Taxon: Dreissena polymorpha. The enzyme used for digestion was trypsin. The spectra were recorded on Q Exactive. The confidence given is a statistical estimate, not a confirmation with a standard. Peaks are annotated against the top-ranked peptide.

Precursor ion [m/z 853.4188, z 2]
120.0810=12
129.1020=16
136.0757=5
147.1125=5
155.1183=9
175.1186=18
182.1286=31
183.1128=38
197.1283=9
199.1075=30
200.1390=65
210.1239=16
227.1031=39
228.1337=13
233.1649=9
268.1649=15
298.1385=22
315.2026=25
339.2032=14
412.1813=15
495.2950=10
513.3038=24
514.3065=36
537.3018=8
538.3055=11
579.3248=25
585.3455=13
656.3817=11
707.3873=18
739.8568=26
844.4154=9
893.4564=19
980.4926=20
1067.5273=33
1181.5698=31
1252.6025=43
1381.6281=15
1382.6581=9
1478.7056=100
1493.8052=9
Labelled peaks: [(175.1186, "y1 +R"), (579.3248, "y5"), (707.3873, "y6 +Q"), (893.4564, "y7 +W"), (980.4926, "y8 +S"), (1067.5273, "y9 +S"), (1181.5698, "y10 +N"), (1252.6025, "y11 +A"), (1478.7056, "y13 +PE"), (739.8568, "y13²⁺"), (228.1337, "b2 +QV"), (210.1239, "b2-H2O"), (200.1390, "a2"), (844.4154, "prec-H2O²⁺"), (197.1283, "int(VP)"), (199.1075, "int(PE-CO)"), (227.1031, "int(PE)"), (298.1385, "int(PEA)"), (412.1813, "int(PEAN)"), (120.0810, "imm(F)")]
Peptide matches:
1. QVPEANSSWQGTFVR (very high, 99%)
Theoretical neutral mass: 1704.8220 Da
Error: +0.6 ppm
Intensity explained: 64%
Precursor neutral mass: 1704.823 Da
Order not fixed by the main ion series: Q1-V2, P3-E4, G11-V14